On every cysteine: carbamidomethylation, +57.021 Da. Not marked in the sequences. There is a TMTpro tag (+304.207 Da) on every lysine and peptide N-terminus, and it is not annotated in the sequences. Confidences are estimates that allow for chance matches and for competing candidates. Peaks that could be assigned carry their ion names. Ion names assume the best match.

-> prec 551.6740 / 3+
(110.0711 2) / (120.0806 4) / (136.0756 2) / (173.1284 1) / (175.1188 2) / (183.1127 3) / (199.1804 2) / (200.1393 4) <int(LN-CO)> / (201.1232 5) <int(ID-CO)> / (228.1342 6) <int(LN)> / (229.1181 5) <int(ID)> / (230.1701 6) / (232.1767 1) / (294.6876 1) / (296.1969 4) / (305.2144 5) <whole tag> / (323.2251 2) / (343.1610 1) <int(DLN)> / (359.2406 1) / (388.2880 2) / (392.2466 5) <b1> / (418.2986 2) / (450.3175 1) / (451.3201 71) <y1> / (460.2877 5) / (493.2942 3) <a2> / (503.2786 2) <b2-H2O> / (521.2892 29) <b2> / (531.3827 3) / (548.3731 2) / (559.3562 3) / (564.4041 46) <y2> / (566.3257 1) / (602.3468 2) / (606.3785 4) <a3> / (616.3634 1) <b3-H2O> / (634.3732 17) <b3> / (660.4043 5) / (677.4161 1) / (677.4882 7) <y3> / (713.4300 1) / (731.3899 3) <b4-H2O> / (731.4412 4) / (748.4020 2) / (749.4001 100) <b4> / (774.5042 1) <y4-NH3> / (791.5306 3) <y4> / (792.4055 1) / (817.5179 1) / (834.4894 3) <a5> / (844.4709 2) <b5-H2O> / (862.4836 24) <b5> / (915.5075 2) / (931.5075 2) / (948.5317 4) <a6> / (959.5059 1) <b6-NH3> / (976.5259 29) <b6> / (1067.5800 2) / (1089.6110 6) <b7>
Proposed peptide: SEIDLNLIK, 0.99
Modified residues: only the fixed ones
Mass error: -0.2 ppm
Explained intensity: 84%
Protein match: Annexin A8 (Anxa8, O35640)
Protein positions: 284-292
Order taken from the database: none

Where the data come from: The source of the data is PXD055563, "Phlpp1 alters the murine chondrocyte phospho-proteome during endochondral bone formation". The sample is from Mus musculus. Sample details: material: chondrocytes; extract: total protein (unenriched); fraction: 06. Enzyme: trypsin. Acquisition instrument: Orbitrap Fusion Lumos.